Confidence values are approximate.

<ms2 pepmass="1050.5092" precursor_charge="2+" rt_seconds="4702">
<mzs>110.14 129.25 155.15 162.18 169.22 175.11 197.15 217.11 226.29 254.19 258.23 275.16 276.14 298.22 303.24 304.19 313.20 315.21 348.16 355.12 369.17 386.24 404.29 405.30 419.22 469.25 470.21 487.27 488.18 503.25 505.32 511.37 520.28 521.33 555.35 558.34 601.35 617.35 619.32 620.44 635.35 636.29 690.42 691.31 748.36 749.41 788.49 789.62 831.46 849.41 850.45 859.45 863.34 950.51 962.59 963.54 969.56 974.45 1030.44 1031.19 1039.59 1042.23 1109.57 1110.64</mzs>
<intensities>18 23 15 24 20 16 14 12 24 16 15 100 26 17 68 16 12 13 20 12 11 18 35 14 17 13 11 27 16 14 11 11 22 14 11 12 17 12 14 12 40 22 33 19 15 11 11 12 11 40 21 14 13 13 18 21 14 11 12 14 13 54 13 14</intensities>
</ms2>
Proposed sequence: (+26)-LYTTNADGEFITIDTASNK (fairly confident, 90%)
Theoretical neutral mass: 2099.0059 Da
Share of listed intensity explained: 53%
Bond coverage: 13 of 18
Measured neutral mass: 2099.004 Da
Order not shown by the fragments: L1-Y2, D7-E9, S17-K19
Assignments:
- 348.16: y3
- 419.22: y4
- 520.28: y5
- 635.35: y6
- 748.36: y7
- 849.41: y8
- 962.59: y9
- 1109.57: y10
- 555.35: y10++
- 303.24: b2
- 404.29: b3
- 505.32: b4
- 619.32: b5
- 690.42: b6
- 129.25: y1-H2O
- 503.25: y5-NH3
- 617.35: y6-H2O
- 831.46: y8-H2O
- 386.24: b3-H2O
- 487.27: b4-H2O
- 601.35: b5-H2O
- 788.49: b7-NH3
- 974.45: b9-NH3
- 275.16: a2
- 963.54: a9
- 691.31: b6 M+1
- 850.45: y8 M+1

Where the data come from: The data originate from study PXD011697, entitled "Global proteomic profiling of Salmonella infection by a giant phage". Conditions of this sample: organism: Salmonella enterica serovar Typhimurium; material: cells; medium: M9CA medium with glucose. Proteolytic enzyme: trypsin. Acquired on Orbitrap Fusion Lumos. Fragment masses are of low resolution, good to about 0.5 m/z.